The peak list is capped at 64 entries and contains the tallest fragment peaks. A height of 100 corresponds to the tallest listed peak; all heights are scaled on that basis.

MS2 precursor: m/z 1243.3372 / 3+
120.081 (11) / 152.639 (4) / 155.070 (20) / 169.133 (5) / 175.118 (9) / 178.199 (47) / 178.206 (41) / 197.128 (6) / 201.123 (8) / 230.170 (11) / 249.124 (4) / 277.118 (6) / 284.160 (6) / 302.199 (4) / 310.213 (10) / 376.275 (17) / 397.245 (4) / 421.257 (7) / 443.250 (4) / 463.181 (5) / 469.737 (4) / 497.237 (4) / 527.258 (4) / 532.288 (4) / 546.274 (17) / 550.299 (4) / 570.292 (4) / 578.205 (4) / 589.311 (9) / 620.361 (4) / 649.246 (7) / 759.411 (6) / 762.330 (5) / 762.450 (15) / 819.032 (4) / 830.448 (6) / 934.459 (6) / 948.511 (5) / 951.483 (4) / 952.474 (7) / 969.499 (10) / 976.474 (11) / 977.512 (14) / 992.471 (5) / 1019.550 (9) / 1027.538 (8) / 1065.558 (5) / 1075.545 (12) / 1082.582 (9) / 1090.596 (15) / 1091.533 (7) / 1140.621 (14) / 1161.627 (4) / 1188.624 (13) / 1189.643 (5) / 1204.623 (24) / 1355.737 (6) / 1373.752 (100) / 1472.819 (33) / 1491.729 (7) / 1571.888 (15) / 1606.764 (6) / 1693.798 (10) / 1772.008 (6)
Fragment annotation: 175.118 [y1 +R]; 532.288 [y5]; 759.411 [y8 +AVG]; 830.448 [y9 +A]; 977.512 [y10 +F]; 1090.596 [y11 +L]; 1373.752 [y14 +PSV]; 1472.819 [y15 +V]; 1571.888 [y16 +V]; 1772.008 [y18 +SL]; 201.123 [b2 +SL]; 443.250 [b4 +LE]; 969.499 [b10]; 1082.582 [b11 +I]; 1355.737 [y14-H2O]; 951.483 [b10-H2O]; 952.474 [b10-NH3]; 1065.558 [b11-NH3]; 169.133 [VP-CO internal]; 197.128 [VP internal]; 249.124 [FE-CO internal]; 277.118 [FE internal]; 284.160 [VPS internal]; 397.245 [PSVL internal]; 463.181 [AFED internal]; 120.081 [immonium F]
Candidate: SLLELGGNNAIIAFEDADLSLVVPSVLFAAVGTAGQR (confidence 90%)
Modified residues: none; Explained intensity: 44%; Cleavages seen: 14 of 36; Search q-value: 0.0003; Protein: Alpha-aminoadipic semialdehyde dehydrogenase (Aldh7a1, Q9DBF1); Protein positions: 293-329

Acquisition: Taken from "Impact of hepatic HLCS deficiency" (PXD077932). Derived from Mus musculus. Recorded for this sample: run type: fraction series; material: liver; genotype: Hlcs floxed; time: 24 h fasted; tmt mix: eGFP-injected control and iCre-injected Hlcs liver knockout; fraction: 11. Protein cleavage by trypsin. The peptide ions were fragmented by HCD; the mass spectrometer was Orbitrap Fusion Lumos.